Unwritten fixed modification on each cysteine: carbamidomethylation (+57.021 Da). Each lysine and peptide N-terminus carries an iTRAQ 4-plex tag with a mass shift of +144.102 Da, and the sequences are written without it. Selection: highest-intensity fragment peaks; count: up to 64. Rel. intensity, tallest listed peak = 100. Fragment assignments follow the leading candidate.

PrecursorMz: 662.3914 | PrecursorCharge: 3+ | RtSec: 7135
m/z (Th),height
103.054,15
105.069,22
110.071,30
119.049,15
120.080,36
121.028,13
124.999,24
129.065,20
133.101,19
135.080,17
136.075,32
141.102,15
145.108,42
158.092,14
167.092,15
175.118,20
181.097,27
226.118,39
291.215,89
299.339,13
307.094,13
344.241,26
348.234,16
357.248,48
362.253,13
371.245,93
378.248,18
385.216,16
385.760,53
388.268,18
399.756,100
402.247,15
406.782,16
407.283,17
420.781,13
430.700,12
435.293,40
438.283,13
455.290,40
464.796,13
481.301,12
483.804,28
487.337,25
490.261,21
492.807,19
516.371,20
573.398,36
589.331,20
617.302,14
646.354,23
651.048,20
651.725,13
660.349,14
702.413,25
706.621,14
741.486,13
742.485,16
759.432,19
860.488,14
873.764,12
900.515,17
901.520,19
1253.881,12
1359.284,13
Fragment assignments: -
Top candidate: no peptide assigned
Measured neutral mass: 1984.152 Da

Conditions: Material from Homo sapiens was analysed. Sample conditions: material: brain vessel tissue; groups in itraq mix: control and three intracranial aneurysm subgroups (pooled). Proteins were cut into peptides with trypsin. MS/MS on LTQ Orbitrap, fragmentation by HCD.